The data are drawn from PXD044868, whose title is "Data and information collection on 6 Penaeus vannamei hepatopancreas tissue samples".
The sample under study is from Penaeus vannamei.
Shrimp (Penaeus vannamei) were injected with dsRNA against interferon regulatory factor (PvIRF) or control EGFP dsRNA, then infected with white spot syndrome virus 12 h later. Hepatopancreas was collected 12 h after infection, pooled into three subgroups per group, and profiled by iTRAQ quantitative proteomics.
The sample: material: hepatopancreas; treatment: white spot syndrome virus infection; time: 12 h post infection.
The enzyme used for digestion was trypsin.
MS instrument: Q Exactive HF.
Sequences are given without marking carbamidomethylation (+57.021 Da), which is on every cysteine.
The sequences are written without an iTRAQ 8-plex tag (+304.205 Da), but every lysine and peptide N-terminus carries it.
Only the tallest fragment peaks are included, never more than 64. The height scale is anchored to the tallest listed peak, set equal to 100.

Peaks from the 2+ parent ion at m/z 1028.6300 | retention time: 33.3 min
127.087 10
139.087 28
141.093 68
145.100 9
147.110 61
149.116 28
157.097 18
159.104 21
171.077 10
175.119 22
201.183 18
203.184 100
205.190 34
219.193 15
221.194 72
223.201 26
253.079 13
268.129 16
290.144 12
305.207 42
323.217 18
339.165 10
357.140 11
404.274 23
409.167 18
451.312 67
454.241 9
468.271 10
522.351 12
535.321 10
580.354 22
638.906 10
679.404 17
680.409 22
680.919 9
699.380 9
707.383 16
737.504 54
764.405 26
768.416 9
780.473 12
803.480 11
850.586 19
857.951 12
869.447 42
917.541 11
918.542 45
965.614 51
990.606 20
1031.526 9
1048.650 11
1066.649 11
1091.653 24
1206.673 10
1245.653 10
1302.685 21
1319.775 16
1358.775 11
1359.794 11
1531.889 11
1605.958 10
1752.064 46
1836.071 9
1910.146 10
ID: KIDTPLTVEK
Posterior probability: 90%
Mods: only the fixed ones; Formula: C72[13C]21H162N21[15N]3O26; Monoisotopic mass: 2055.2708 Da; Precursor error: -12.3 ppm; Cleavages seen: 7 of 9; Neutral mass: 2055.245 Da; Residues whose order the peaks leave open: P5-L6, T7-V8
Explained peaks: 451.312: y1; 580.354: y2; 638.906: b6 2+; 680.409: b7-H2O 2+; 680.919: b7-NH3 2+; 737.504: b1; 780.473: y4; 803.480: b9 2+; 850.586: b2; 965.614: b3; 990.606: y6; 1048.650: b4-H2O; 1066.649: b4; 1091.653: y7; 1206.673: y8; 1319.775: y9; 1605.958: b9